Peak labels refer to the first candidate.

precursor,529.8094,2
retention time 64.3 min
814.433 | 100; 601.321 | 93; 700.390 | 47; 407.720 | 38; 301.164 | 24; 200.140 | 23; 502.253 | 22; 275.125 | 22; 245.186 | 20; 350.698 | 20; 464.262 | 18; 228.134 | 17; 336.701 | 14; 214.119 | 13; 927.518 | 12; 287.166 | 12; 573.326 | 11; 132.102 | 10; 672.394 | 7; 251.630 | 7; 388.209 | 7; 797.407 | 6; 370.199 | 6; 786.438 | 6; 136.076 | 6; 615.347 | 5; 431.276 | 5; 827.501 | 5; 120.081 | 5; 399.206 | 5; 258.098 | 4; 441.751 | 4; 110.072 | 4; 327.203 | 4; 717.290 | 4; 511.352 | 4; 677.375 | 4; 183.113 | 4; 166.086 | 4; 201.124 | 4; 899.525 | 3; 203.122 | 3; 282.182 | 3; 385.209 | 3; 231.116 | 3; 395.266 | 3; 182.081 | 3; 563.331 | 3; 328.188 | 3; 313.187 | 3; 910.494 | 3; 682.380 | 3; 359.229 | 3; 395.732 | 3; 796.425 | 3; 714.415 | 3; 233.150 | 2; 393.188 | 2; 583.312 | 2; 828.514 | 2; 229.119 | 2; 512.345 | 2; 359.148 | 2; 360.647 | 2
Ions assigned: {"110.072": "H immonium", "132.102": "y1", "200.140": "internal LN-CO", "214.119": "internal NV", "228.134": "internal LN", "245.186": "y2", "251.630": "b4++", "275.125": "b2", "301.164": "b5++", "313.187": "internal NVV", "327.203": "internal LNV", "350.698": "b6++", "359.229": "y3", "370.199": "b3-H2O", "388.209": "b3", "399.206": "b7-NH3++", "407.720": "b7++", "464.262": "b8++", "502.253": "b4", "573.326": "a5", "583.312": "b5-H2O", "601.321": "b5", "672.394": "a6", "682.380": "b6-H2O", "700.390": "b6", "786.438": "a7", "796.425": "b7-H2O", "797.407": "b7-NH3", "814.433": "b7", "899.525": "a8", "910.494": "b8-NH3", "927.518": "b8"}
Peptide: HHLNVVNLL
Confidence in the match: near certain, 99%
Lower-ranked matches: n/a
Mods: none
Formula: C48H79N15O12
Monoisotopic mass: 1057.6033 Da
Mass error: +0.9 ppm
Matched intensity: 81%
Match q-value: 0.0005
Measured neutral mass: 1057.604 Da
Order taken from the database: none

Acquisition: The sample analysed here came from Homo sapiens. Experimental condition: extract: HLA-I bound peptides (immunoprecipitation). Which protease was used? None; the peptides were measured undigested. Which instrument and fragmentation? Orbitrap Fusion Lumos and HCD.